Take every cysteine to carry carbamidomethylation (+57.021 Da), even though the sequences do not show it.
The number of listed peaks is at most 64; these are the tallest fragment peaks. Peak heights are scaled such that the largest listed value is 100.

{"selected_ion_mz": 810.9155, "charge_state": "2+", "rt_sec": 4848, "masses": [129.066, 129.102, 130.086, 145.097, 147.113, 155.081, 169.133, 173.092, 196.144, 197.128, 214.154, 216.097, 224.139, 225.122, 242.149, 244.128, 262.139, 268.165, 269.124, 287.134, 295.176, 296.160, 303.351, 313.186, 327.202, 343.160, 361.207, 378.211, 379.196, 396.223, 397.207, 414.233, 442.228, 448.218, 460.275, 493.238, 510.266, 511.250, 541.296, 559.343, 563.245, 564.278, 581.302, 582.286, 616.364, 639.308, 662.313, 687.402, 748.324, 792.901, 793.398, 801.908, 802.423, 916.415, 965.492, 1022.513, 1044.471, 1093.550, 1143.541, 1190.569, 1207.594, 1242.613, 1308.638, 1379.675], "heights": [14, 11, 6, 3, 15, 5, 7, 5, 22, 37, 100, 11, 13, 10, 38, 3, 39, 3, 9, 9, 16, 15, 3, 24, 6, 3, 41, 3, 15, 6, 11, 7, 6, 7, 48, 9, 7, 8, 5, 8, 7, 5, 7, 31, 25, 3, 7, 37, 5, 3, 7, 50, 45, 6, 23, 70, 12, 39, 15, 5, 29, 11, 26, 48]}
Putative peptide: QIATNAGYDAGVVVDK
Confidence: 0.99
Also possible: none
PTMs: none | Chemical formula: C70H113N19O25 | Monoisotopic mass: 1619.8155 Da | Share of listed intensity explained: 87% | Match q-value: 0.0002 | Observed mass: 1619.816 Da | Order taken from the database: Q1-I2
Identified fragments:
- a2, 214.154
- y10, 1022.513
- prec-H2O^2, 801.908
- y4, 460.275
- y14, 1379.675
- y8, 802.423
- y3, 361.207
- y11, 1093.550
- y2, 262.139
- b2, 242.149
- y7, 687.402
- b6-NH3, 582.286
- y12, 1207.594
- y13, 1308.638
- y6, 616.364
- b3, 313.186
- y9, 965.492
- b3-H2O, 295.176
- b3-NH3, 296.160
- y1, 147.113
- b12-H2O, 1143.541
- internal AG, 129.066
- b2-H2O, 224.139
- b11-H2O, 1044.471
- internal TN, 216.097
- y1-H2O, 129.102
- b4-NH3, 397.207
- b13-H2O, 1242.613
- b2-NH3, 225.122
- internal ATN-H2O, 269.124
- internal ATN, 287.134
- b5-NH3, 511.250
- y5, 559.343
- b5-H2O, 510.266
- b4, 414.233
- b6-H2O, 581.302
- b4-H2O, 396.223
- b9-H2O, 916.415
- y1-NH3, 130.086
- internal AGVV, 327.202
- internal AT-H2O, 155.081
- internal AT, 173.092
- y12-NH3, 1190.569
- internal DAGV, 343.160
- y2-H2O, 244.128
- internal AT-CO, 145.097
- b7-NH3, 639.308

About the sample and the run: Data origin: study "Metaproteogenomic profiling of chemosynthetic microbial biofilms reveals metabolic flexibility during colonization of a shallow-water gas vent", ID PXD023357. Conditions of this sample: organism: microbial mat metagenome (Epsilon- and Gammaproteobacteria); material: filamentous microbial biofilm; setting: shallow-water marine gas vent, about 3 m depth; extract: total protein, Laemmli buffer and urea, in-gel trypsin digest; method: label-free nanoLC-MS/MS, C18, Q Exactive HF, data-dependent acquisition. Peptides were generated by digestion with trypsin.